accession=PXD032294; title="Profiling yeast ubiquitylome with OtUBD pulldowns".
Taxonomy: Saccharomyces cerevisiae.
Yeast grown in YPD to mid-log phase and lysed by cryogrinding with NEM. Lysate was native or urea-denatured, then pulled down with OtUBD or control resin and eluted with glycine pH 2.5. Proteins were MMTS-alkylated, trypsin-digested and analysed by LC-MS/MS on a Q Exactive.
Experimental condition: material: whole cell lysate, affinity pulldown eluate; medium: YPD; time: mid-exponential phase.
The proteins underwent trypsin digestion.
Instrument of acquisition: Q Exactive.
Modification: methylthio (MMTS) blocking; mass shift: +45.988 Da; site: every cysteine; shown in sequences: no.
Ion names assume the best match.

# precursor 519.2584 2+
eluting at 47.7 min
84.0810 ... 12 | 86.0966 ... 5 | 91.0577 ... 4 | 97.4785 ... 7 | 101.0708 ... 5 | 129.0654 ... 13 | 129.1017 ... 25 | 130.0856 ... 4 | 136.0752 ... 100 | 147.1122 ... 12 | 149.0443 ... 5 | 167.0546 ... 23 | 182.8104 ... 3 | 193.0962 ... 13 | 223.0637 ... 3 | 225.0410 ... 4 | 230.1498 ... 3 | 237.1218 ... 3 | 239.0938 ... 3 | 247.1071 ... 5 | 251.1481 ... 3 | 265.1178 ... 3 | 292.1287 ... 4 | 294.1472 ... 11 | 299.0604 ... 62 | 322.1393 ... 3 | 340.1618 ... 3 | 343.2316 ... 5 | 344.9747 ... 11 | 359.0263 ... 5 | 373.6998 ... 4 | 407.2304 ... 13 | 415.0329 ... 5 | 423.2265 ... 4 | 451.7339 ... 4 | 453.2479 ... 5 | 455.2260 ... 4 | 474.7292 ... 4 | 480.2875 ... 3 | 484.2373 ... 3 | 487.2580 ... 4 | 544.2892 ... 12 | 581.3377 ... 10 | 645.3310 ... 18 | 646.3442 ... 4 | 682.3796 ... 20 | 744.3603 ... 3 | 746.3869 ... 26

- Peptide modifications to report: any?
  Yes, it carries oxidation on M8.

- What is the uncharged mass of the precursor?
  1036.502 Da, the result of (m/z minus 1.00728) times 2.

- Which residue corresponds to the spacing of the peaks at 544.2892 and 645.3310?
  Gap of 101.0418 observed, consistent with residue mass 101.0477 for threonine (T).

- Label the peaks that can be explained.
  147.1122 → y1 +K
294.1472 → y2 +M(+15.99)
407.2304 → y3 +L
544.2892 → y4 +H
645.3310 → y5 +T
746.3869 → y6 +T
373.6998 → y6 2+
455.2260 → y7 2+ +Y
129.0654 → b2 +AG
292.1287 → b3 +Y
744.3603 → b7
129.1017 → y1-H2O
130.0856 → y1-NH3
230.1498 → y2-CH4SO
343.2316 → y3-CH4SO
480.2875 → y4-CH4SO
581.3377 → y5-CH4SO
423.2265 → y7-CH4SO 2+
474.7292 → y8-H2O 2+
101.0708 → a2
487.2580 → p-CH4SO 2+
237.1218 → int YT-CO
247.1071 → int YT-H2O
251.1481 → int HL
265.1178 → int YT
322.1393 → int GYT
340.1618 → int TTH
84.0810 → immonium K-NH3
86.0966 → immonium L/I
136.0752 → immonium Y

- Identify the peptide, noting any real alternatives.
  1) AGYTTHLM(+15.99)K (confident)

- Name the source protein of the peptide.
  Small ribosomal subunit protein eS17B (RPS17B, P14127), residues 51 to 59 (shared; other genes: 1).

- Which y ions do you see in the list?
  y1, y2, y3, y4, y5, y6 and y7.

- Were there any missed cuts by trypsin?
  None were missed.